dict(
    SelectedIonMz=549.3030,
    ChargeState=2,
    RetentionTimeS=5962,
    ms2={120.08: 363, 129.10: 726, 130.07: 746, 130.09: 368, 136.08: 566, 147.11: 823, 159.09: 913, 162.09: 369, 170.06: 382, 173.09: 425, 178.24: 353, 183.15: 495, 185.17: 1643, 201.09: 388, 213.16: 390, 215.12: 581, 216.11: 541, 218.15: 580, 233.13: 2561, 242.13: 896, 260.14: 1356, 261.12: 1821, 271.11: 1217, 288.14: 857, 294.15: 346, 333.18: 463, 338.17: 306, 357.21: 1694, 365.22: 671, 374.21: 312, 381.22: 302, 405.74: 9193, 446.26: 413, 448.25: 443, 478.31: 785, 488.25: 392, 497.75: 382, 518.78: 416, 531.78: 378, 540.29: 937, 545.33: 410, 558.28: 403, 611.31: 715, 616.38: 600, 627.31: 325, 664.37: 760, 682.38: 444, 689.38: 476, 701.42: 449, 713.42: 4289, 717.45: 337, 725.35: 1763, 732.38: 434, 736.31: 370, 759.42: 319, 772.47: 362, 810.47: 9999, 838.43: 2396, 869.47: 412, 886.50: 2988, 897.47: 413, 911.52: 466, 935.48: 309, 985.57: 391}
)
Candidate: WTPPAVIGEK
Confidence: firm, 99%
Modifications: none
Chemical formula: C52H80N12O14
Theoretical neutral mass: 1096.5917 Da
Matched intensity: 53%
Bonds covered: 7 of 9
Source protein: Fibronectin type-III domain-containing protein (let-805, Q9UB28)
Location: 3376-3385
Species: Caenorhabditis elegans
Ions assigned:
* 147.11 = y1
* 333.18 = y3
* 446.26 = y4
* 545.33 = y5
* 713.42 = y7
* 357.21 = y7++
* 810.47 = y8
* 405.74 = y8++
* 911.52 = y9
* 288.14 = b2
* 129.10 = y1-H2O
* 130.09 = y1-NH3
* 260.14 = a2
* 185.17 = int VI-CO
* 213.16 = int VI
* 365.22 = int PPAV
* 478.31 = int PPAVI
* 159.09 = imm W

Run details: Organism of origin: Caenorhabditis elegans. Sample details: material: whole body; genotype: wild type; treatment: Pseudomonas lurida MYb11; time: 12 h post L4 (young adult); medium: peptone-free medium plates. Protease for the digest: trypsin. Data were collected with HCD fragmentation on Orbitrap Fusion Lumos.